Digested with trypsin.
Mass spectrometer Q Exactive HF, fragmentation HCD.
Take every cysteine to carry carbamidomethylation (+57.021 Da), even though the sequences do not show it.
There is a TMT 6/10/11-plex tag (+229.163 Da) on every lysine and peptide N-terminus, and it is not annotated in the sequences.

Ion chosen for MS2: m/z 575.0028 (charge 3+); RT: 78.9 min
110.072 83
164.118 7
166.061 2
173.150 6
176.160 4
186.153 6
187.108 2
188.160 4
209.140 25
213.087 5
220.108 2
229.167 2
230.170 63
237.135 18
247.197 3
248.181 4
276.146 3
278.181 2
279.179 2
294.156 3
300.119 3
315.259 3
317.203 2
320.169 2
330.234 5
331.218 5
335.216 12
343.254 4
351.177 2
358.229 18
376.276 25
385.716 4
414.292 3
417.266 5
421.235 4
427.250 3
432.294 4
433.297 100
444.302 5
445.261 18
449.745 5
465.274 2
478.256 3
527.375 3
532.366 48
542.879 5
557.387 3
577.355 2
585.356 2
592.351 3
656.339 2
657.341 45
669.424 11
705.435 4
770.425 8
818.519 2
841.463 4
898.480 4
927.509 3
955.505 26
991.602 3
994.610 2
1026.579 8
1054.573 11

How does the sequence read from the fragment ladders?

The neutral mass is 1721.987 Da for the 3+ precursor at m/z 575.0028.

Series: y; read from: C-terminus; start: water plus a proton (19.018):
y1 376.276: +357.258 = K(+229.16)
y2 433.297: +57.021 = G
y3 532.366: +99.069 = V
y4 669.424: +137.058 = H
Step from the final y ion to the whole peptide (MH+): 1053.57 = an unread stretch

The b-ion series, read from the N-terminus, with a start of 1.007 (one proton):
b1 358.229: +357.222 = Q with the terminal +229.16
b2 445.261: +87.032 = S
b4 657.341: +212.080 = possibly D + P (order not shown)
b5 770.425: +113.084 = L/I
b6 841.463: +71.038 = A
b7 898.480: +57.017 = G
b8 955.505: +57.025 = G
b9 1054.573: +99.068 = V

Result: QS[212.080]LAGGVHVGK, incomplete where a mass is shown. Read L as L or I.

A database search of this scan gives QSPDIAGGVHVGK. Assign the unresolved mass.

Gap 212.080 -> PD (212.080)
Peptide mass: 1721.983 Da (calculated).

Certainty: 99%
Marked peaks: 110.072 Imm-H, 209.140 int VH-CO, 213.087 int PD, 230.170 tag ion, 237.135 int VH, 294.156 int GVH, 300.119 int SPD, 330.234 a1, 335.216 y4++, 351.177 int GGVH, 358.229 b1, 376.276 y1, 417.266 a2, 427.250 b2-H2O, 433.297 y2, 445.261 b2, 532.366 y3, 657.341 b4, 669.424 y4, 770.425 b5, 841.463 b6, 898.480 b7, 927.509 a8, 955.505 b8, 1026.579 a9, 1054.573 b9